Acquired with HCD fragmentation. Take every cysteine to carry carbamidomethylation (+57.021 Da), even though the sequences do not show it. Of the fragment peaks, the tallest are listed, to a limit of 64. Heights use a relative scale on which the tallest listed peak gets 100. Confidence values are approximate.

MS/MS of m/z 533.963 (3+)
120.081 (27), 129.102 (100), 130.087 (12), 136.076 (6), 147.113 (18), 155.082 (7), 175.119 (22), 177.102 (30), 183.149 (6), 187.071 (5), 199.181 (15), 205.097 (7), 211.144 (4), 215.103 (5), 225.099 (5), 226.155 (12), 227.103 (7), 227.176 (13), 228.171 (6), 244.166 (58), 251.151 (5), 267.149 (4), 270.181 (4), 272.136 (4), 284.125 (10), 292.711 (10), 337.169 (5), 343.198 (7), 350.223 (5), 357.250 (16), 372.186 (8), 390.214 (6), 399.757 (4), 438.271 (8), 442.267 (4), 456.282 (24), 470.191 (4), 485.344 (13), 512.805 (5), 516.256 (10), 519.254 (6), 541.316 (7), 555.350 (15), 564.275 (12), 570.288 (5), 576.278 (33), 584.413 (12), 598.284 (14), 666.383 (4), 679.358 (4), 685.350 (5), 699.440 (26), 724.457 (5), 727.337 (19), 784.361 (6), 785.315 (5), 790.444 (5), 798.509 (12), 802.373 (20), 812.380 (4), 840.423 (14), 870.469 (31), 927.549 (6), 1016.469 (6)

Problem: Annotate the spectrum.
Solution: 120.08 (imm. F), 129.10 (y1-H2O), 130.09 (y1-NH3), 147.11 (y1), 155.08 (int. GP), 177.10 (a2), 183.15 (int. LP-CO), 187.07 (int. GE), 205.10 (b2), 211.14 (int. LP), 215.10 (int. VD), 226.16 (y2-H2O), 227.10 (int. PE), 228.17 (int. VK), 244.17 (y2), 284.13 (int. EGP), 292.71 (y5²⁺), 337.17 (b7²⁺), 343.20 (int. DVK), 350.22 (y6²⁺), 357.25 (y3), 372.19 (int. KGEG), 390.21 (b4), 399.76 (y7²⁺), 442.27 (int. VDVK), 456.28 (int. DVKL), 485.34 (y4), 512.81 (y9²⁺), 519.25 (b5), 541.32 (y10²⁺), 576.28 (b6), 584.41 (y5), 699.44 (y6), 784.36 (b8-H2O), 798.51 (y7), 802.37 (b8), 927.55 (y8), 1016.47 (b10)

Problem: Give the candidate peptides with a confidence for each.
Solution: {"GFKGEGPEVDVKLPK": 0.99}